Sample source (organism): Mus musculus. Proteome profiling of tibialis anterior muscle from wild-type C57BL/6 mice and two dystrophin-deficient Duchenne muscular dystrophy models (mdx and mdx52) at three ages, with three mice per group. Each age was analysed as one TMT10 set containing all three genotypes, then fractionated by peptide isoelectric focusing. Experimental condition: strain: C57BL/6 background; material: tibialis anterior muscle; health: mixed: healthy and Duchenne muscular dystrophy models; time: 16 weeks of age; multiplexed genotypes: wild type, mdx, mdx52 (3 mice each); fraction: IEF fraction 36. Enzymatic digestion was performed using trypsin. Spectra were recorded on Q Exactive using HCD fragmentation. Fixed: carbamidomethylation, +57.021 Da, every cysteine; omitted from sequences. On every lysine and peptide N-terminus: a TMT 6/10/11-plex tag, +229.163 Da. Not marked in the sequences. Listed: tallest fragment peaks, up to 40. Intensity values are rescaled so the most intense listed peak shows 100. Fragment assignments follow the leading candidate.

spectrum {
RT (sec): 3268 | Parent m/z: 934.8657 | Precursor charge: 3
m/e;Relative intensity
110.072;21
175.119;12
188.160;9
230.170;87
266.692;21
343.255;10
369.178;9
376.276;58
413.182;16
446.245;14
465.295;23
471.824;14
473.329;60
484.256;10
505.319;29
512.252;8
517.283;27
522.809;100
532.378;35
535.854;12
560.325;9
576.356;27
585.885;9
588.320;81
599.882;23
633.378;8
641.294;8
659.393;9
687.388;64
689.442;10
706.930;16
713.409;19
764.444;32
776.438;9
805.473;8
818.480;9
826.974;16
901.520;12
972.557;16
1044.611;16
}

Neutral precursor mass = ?
With 1.00728 as the proton mass, (m/z − 1.00728) × 3 = 2801.575 Da.

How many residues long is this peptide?
It has 18 residues.

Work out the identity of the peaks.
230.170 intact tag; 376.276 y1; 764.444 b9^2; 505.319 y2; 599.882 b6^2; 706.930 b8^2; 471.824 b4^2; 535.854 b5^2; 343.255 b1; 776.438 y4; 633.378 y3

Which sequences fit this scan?
IKLEQQVDDLEGSLE[+14.0157]QEK
Posterior probability: 85%
Close rivals: anything else 15%
Another precursor seems to contribute: LNKDDPIGNINLAM[+15.9949]EIAEK, charge 3, m/z 934.53; its peaks: 576.356 y3; 689.442 y4; 818.480 y5; 1044.611 b5